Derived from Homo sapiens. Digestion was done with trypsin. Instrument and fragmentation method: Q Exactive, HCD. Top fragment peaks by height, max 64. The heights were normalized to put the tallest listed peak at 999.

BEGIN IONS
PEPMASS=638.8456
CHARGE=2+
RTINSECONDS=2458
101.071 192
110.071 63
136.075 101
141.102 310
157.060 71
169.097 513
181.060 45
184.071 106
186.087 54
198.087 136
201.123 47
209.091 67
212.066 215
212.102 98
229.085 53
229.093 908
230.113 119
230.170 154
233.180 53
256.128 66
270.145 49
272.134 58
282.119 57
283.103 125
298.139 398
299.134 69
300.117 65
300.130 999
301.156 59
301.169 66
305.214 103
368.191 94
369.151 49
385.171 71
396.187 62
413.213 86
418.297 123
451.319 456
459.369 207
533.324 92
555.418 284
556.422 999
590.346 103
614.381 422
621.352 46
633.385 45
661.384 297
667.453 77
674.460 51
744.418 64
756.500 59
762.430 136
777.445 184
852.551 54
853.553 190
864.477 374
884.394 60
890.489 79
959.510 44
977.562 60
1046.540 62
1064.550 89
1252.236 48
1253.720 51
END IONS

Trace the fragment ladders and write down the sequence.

The precursor has m/z 638.8456 and charge 2+, which gives a neutral mass of 1275.677 Da.

y ladder, starting at 19.018 for water plus a proton, read from the C-terminus:
y1 451.319: +432.301 = K(+304.21)
y2 614.381: +163.062 = Y
y3 777.445: +163.064 = Y
y4 864.477: +87.032 = S
y5 977.562: +113.085 = L/I
Delta (MH+ - last y): 299.12 = residues left unassigned

b series, read from the N-terminus, starting from a proton (1.007):
b2 229.093: +228.086 = a gap that could be M + P, or N + N
b3 300.130: +71.037 = A
b4 413.213: +113.083 = L/I

What the steps support is (228.086 Da)ALSYYK(tmtpro); they leave the rest open. Each L may be isoleucine.

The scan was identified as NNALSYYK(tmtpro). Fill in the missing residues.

NN accounts for the 228.086 gap (calc. 228.086).
Its calculated mass is 1275.678 Da, and the precursor gives 1275.677.

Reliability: 99%
Peak labels: y1 = 451.32; y2 = 614.38; y3 = 777.45; y4 = 864.48; y5 = 977.56; b2 = 229.09; b3 = 300.13; b4 = 413.21; b2-NH3 = 212.07; b3-H2O = 282.12; b3-NH3 = 283.10; b4-NH3 = 396.19; a3 = 272.13; imm(Y) = 136.08; tag ion = 305.21